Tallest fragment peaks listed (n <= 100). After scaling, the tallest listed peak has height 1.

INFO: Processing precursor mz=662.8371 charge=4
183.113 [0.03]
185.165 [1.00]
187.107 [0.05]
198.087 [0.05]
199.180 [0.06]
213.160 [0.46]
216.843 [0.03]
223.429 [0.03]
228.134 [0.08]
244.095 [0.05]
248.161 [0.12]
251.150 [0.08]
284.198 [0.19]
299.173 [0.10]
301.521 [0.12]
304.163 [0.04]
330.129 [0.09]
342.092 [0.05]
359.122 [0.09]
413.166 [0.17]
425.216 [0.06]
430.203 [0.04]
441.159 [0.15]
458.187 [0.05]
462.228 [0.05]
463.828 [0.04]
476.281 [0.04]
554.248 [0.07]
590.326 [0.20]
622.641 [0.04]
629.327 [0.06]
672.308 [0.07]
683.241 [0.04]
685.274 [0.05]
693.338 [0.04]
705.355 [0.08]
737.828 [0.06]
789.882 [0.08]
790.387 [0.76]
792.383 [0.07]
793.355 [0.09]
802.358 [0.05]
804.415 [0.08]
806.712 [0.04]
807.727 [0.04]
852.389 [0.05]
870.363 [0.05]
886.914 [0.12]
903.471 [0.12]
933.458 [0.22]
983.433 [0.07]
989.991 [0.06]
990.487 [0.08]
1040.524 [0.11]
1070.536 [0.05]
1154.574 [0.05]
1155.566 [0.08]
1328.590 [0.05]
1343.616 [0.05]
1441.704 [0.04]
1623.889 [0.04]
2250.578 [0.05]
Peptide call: LVQDDVLSSIHIEEHEVDARDTK
Confidence: 99%
Could also be: n/a
Modifications: none
Theoretical neutral mass: 2647.3089 Da
Explained intensity: 45%
Cleavages seen: 13 of 22
Source protein: DNA-directed RNA polymerase subunit beta (rpoB, A0ABY6IC83)
Organism: Streptomyces peucetius
Observed mass: 2647.319 Da
Order taken from the database: L1-V2, D4-V6, S8-I10, A19-D21, T22-K23
Peak identities: [(185.165, "a2"), (213.160, "b2"), (933.458, "y8"), (590.326, "y5"), (248.161, "y2"), (359.122, "int QDD"), (330.129, "int DDV"), (990.487, "y17^2+i"), (705.355, "y6"), (804.415, "y7"), (789.882, "y13^2"), (554.248, "b5-NH3"), (989.991, "y17^2"), (425.216, "int SSIH"), (1328.590, "y11"), (1154.574, "y20^2"), (1070.536, "y9"), (458.187, "int VQDD"), (1441.704, "y12"), (622.641, "y16^3")]

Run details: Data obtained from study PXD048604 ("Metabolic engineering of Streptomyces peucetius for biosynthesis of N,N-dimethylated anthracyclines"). The sample material stems from Streptomyces peucetius subsp. caesius. Digestion: trypsin. Fragment spectra were generated by HCD and measured on Q Exactive HF.